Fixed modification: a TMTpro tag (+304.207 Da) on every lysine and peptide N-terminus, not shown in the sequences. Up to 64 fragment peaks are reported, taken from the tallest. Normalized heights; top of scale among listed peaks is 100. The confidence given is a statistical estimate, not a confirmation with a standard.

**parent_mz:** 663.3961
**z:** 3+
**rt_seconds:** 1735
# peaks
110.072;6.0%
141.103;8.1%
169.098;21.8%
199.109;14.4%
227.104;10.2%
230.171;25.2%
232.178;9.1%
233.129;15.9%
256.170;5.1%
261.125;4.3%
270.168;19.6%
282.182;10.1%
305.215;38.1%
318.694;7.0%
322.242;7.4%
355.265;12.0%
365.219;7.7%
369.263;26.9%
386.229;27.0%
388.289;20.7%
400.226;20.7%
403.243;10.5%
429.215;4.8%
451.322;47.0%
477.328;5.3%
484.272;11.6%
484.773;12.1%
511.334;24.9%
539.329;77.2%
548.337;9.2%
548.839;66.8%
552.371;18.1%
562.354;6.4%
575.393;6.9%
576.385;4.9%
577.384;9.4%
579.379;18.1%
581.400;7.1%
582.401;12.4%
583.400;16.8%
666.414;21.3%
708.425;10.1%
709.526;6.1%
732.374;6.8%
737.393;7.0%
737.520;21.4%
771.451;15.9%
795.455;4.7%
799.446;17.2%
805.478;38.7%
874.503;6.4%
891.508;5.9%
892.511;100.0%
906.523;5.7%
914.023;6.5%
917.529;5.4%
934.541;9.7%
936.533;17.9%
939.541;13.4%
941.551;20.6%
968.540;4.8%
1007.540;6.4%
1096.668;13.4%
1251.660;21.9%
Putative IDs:
- KPFDPENTK (99%)
Monoisotopic mass: 1987.1560 Da; Error: +5.3 ppm; Intensity explained: 37%; Bonds covered: 7 of 8; From protein: Alpha-1-antitrypsin 1-5 (Serpina1e, Q00898); Protein's organism: Mus musculus
Peak labels: 892.511 -> y5 | 548.839 -> b4++ | 451.322 -> y1 | 305.215 -> intact tag | 369.263 -> b1++ | 1251.660 -> y8 | 737.520 -> b1 | 666.414 -> y3 | 552.371 -> y2 | 1096.668 -> b4 | 1007.540 -> y6 | 874.503 -> y5-H2O | 709.526 -> a1 | 795.455 -> y4

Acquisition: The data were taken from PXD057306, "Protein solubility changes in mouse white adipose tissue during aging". Origin (species): Mus musculus. Tissue fractions run on short SDS gels, in-gel trypsin digestion, 18-plex TMT labeling, pooling, basic pH reverse phase fractionation; nano C18 90 min gradient, Q Exactive HF data-dependent HCD MS/MS. The sample: run type: fraction series; material: white adipose tissue; fraction: basic pH reverse phase fraction 34. Peptides were produced with trypsin as the protease. MS/MS on Q Exactive HF, fragmentation by HCD.